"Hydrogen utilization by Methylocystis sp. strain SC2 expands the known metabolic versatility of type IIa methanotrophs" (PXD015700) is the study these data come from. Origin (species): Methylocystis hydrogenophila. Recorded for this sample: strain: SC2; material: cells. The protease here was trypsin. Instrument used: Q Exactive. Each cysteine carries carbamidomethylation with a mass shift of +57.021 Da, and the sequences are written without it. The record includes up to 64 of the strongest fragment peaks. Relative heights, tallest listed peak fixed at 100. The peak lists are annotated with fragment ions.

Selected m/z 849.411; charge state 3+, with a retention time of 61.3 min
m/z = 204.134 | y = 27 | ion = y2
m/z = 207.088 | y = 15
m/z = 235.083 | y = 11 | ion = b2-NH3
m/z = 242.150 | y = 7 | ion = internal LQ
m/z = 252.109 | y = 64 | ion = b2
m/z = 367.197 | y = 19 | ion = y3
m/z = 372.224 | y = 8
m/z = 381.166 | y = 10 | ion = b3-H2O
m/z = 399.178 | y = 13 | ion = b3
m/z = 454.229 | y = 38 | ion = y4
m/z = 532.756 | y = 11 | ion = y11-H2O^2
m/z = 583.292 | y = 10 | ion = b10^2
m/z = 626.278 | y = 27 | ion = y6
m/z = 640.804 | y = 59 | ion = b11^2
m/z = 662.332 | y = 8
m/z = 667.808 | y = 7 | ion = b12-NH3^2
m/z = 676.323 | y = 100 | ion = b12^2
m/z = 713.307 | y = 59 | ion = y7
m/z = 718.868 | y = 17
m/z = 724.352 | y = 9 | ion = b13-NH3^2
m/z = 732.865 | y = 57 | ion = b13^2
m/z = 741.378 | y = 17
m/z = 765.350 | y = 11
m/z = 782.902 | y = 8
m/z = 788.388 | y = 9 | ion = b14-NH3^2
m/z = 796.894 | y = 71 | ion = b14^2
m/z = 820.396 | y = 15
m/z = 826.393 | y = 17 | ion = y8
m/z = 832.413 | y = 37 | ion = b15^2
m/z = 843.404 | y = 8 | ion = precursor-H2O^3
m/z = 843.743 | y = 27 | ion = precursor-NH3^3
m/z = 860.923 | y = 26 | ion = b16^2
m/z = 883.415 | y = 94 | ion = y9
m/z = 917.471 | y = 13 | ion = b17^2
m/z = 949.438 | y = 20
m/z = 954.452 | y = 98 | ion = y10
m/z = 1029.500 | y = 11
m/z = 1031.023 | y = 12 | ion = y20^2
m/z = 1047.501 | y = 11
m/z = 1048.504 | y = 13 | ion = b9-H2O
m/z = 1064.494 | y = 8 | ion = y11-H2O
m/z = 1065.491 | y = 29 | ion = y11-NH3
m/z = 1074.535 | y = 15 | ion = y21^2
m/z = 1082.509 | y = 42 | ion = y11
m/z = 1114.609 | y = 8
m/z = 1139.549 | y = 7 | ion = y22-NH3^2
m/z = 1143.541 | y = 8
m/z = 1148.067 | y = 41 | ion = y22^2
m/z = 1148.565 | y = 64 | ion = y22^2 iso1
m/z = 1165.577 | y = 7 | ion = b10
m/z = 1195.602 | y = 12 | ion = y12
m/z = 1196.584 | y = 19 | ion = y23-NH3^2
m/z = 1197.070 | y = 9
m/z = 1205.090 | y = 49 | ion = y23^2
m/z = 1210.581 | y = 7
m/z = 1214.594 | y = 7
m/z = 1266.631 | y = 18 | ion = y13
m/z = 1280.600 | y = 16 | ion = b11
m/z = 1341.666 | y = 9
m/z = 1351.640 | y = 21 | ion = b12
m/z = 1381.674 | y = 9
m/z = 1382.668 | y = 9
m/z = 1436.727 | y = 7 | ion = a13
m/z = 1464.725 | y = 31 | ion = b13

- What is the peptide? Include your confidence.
  1. HNFSPRPETVDALQAGLSGDSYGK - very strong